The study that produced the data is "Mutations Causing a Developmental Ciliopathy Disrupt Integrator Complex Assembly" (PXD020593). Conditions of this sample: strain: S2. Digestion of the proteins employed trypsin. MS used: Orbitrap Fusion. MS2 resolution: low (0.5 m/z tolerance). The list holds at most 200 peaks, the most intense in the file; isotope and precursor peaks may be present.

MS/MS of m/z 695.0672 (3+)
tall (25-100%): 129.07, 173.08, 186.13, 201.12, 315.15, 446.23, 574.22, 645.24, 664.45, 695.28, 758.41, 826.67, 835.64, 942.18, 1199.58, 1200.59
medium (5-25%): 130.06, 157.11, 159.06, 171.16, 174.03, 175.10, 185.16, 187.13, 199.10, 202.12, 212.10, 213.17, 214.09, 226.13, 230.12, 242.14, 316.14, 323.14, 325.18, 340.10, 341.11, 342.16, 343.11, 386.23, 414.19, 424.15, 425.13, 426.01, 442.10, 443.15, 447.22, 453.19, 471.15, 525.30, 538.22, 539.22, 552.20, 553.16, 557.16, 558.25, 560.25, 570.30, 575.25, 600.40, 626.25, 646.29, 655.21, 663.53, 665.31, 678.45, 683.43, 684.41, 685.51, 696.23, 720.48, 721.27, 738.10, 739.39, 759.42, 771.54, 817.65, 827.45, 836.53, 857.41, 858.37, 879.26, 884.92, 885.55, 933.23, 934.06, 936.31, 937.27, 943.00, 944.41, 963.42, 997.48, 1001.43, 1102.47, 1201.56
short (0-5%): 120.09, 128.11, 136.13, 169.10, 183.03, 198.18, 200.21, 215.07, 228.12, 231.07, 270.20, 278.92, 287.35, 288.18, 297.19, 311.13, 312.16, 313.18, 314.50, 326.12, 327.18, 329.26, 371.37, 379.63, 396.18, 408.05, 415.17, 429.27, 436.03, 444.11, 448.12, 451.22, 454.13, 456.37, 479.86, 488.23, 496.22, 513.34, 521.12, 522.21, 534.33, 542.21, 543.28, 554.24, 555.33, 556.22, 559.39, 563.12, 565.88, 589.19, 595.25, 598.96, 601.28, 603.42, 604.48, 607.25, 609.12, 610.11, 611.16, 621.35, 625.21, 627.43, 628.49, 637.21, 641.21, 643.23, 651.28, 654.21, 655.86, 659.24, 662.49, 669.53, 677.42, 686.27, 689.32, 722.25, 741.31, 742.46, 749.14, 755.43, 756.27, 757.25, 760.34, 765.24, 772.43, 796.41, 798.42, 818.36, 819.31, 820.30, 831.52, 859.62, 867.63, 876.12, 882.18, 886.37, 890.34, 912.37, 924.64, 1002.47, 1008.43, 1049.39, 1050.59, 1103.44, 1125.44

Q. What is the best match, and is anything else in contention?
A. TVNVQTIKPTGSVLAQGTIR
Match probability: 0.99

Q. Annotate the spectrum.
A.
ion	m/z
a2	173.08
y1	175.10
b2	201.12
b3	315.15
b4	414.19
b4 M+1	415.17
y4	446.23
y4 M+1	447.22
b5	542.21
y11++	552.20
y5	574.22
y5 M+1	575.25
y12++	600.40
y6	645.24
y6 M+1	646.29
y13++	664.45
y7	758.41
y7 M+1	759.42
y15++	771.54
y16-H2O++	826.67
y16++	835.64
y17++	884.92
y18-H2O++	933.23
y18++	942.18
y12	1199.58
y12 M+1	1200.59

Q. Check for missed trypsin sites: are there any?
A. Zero missed sites.

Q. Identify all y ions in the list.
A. y1, y4, y5, y6, y7, y11, y12, y13, y15, y16, y17 and y18.